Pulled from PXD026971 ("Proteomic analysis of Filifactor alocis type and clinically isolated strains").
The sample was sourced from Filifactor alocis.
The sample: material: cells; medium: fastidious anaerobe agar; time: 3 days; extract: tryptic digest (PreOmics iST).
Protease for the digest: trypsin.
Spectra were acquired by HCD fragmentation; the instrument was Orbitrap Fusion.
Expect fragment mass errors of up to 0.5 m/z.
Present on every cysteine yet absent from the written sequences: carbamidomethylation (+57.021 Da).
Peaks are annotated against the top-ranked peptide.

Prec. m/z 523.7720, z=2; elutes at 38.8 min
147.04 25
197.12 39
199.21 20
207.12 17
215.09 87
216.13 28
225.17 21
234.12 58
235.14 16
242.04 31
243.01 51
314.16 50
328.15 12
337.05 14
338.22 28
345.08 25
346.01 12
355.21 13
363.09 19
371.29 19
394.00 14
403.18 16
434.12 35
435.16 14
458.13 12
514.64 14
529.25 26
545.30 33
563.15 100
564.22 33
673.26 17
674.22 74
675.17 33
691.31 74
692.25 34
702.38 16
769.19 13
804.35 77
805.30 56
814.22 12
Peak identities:
147.04  y1+
215.09  a2+
225.17  b2-H2O+
234.12  y2+
243.01  b2+
328.15  a3+
338.22  b3-H2O+
345.08  y3-H2O+
363.09  y3+
403.18  y7++
434.12  y4+
435.16  y4+ M+1
514.64  precursor-H2O++
563.15  y5+
564.22  y5+ M+1
673.26  y6-H2O+
691.31  y6+
692.25  y6+ M+1
804.35  y7+
What it could be: {"ELLQEAESK": "confident"}
Modified residues: none
Formula: C44H75N11O18
Monoisotopic mass: 1045.5292 Da
Error: +0.3 ppm
Protein: DNA-directed RNA polymerase subunit beta' (rpoC, D6GQ34)
Location: 646-654
Organism: Filifactor alocis